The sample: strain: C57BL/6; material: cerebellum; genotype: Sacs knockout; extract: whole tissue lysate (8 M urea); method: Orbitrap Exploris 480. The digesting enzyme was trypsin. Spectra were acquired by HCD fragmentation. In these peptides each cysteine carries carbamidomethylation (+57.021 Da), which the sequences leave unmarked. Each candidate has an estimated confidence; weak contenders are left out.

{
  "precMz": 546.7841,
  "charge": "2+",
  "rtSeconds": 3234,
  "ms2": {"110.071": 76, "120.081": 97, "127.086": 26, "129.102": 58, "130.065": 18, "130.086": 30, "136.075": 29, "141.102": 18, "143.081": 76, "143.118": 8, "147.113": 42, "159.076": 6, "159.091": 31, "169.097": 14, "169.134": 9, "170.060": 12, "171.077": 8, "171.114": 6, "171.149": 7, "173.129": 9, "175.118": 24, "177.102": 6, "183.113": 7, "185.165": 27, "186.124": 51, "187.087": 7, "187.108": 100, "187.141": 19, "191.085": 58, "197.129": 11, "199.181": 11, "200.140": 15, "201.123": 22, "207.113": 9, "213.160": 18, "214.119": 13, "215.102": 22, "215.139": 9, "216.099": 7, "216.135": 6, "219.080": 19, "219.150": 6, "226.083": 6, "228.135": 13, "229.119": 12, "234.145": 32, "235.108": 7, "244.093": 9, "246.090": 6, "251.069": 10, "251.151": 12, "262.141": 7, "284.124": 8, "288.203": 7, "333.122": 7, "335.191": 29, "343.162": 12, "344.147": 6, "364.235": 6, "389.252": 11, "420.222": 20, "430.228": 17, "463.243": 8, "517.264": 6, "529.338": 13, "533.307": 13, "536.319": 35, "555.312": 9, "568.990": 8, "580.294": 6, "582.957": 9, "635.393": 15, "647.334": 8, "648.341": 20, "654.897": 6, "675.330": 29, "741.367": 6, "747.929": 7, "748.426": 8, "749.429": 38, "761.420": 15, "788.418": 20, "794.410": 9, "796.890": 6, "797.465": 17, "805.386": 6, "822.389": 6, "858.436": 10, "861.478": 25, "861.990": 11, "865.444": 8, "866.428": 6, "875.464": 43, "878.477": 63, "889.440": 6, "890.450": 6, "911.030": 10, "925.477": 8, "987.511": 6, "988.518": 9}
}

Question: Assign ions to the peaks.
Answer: 175.118 = y1 | 288.203 = y2 | 389.252 = y3 | 536.319 = y4 | 635.393 = y5 | 749.429 = y6 | 878.477 = y7 | 215.102 = b2 | 344.147 = b3 | 805.386 = b7 | 187.108 = a2 | 343.162 = int(VEN) | 120.081 = imm F

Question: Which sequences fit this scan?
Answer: DVENVFTIR, probable
Probably co-isolated: NVLLHQAGEIWHISASPADK [z=4] - 147.113 = y1 | 214.119 = b2 | 262.141 = y2 | 430.228 = y4 | 517.264 = y5 | 675.330 = y7 | 788.418 = y8 | 925.477 = y9